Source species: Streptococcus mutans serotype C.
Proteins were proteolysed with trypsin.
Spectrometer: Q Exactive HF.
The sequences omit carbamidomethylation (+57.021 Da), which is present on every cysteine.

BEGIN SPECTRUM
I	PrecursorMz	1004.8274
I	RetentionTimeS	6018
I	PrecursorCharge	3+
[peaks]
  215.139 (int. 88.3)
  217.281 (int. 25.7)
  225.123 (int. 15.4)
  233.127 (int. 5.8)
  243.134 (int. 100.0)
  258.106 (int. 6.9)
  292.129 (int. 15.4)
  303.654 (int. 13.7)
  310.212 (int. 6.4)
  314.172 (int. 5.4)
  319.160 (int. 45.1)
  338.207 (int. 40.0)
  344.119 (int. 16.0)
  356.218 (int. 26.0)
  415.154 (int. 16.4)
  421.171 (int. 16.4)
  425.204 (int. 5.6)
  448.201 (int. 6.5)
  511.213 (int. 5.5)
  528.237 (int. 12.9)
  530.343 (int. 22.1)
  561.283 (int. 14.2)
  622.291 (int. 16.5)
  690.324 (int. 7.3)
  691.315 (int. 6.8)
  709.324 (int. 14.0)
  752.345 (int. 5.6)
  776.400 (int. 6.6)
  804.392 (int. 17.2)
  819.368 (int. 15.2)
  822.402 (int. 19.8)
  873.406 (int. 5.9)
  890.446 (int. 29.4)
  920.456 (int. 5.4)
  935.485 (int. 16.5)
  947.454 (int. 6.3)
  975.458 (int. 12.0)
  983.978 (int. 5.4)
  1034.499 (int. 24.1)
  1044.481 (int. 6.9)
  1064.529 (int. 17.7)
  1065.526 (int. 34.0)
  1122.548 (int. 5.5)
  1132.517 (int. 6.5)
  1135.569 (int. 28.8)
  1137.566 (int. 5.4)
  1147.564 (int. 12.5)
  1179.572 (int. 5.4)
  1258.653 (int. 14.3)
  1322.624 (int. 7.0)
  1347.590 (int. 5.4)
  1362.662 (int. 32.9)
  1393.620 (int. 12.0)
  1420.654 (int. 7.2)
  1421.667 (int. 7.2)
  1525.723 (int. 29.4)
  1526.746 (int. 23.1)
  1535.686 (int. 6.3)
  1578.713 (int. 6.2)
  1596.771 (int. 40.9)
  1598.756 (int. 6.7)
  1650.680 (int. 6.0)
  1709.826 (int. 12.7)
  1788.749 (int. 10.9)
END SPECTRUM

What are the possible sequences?
ELLANNDIYQEIAYSQLSKEELEN[+0.9840]GK, good

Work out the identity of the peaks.
a2+ 215.139, b2-H2O+ 225.123, b2+ 243.134, int(QE) 258.106, int(YQ) 292.129, int(EIA) 314.172, y3+ 319.160, b3-H2O+ 338.207, int(NND) 344.119, b3+ 356.218, int(ANND) 415.154, int(YQE) 421.171, y4+ 448.201, y5+ 561.283, y6+ 690.324, b7-H2O+ 752.345, y7+ 819.368, y8+ 947.454, y17-NH3++ 975.458, y17++ 983.978, y9+ 1034.499, y18++ 1065.526, y10+ 1147.564, y20++ 1179.572, y12+ 1362.662, y13+ 1525.723, y14+ 1596.771, y15+ 1709.826

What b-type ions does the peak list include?
b2 and b3.